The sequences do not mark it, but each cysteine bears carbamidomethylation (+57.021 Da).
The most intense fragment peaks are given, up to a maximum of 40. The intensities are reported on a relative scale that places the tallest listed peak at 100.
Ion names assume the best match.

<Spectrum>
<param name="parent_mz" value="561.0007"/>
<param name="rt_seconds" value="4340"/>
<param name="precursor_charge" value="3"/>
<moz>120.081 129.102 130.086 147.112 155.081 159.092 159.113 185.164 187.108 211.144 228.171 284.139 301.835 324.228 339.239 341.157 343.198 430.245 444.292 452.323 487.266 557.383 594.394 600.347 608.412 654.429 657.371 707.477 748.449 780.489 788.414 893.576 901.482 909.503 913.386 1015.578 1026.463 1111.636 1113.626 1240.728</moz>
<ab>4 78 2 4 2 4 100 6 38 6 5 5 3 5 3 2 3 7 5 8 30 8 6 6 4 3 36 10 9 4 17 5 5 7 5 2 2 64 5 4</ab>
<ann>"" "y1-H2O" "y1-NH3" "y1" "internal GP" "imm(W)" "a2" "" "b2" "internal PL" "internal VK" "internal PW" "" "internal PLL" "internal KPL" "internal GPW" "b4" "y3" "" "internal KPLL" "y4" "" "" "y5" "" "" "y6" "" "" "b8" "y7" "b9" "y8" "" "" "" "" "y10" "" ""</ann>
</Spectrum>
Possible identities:
- SVVGVKPLLMGIGPWK: very strong
Mass error: +0.4 ppm | Bond coverage: 10 of 15 | Protein match: acetyl-CoA C-acyltransferase (SMACR_03432, A0A8S8ZM99) | Residues: 306-321 | Organism: Sordaria macrospora | Residues whose order the peaks leave open: S1-V2, V3-G4, V5-K6, P7-L8, P14-W15

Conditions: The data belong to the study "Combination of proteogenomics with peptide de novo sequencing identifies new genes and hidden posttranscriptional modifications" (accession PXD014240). Species: Sordaria macrospora. Protein digestion was performed with trypsin.